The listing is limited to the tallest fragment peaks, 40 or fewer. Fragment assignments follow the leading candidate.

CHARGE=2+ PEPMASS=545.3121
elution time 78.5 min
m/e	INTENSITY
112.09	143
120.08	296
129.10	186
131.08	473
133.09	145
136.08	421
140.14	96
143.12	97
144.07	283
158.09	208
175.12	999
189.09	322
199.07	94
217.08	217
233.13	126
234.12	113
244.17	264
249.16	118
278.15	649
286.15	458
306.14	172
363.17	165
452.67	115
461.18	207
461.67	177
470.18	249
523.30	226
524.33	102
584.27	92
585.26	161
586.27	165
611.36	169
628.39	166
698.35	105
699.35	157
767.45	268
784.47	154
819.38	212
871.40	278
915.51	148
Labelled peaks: {"y1 +R": 175.12, "y5": 628.39, "y7 +GV": 784.47, "b2 +(+57.02)-TF": 306.14, "b3 +G": 363.17, "b8": 915.51, "y1-NH3": 158.09, "y4-NH3": 524.33, "y5-NH3": 611.36, "y7-NH3": 767.45, "a1": 131.08, "a2": 278.15, "immonium R-NH3": 112.09, "immonium F": 120.08}
Peptide: (+57.02)-TFGVSPLRR - uncertain, 40%
Precursor neutral mass: 1088.610 Da

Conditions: The sample originates from Homo sapiens. Proteolytic enzyme: trypsin. Data were collected with HCD fragmentation on Q Exactive.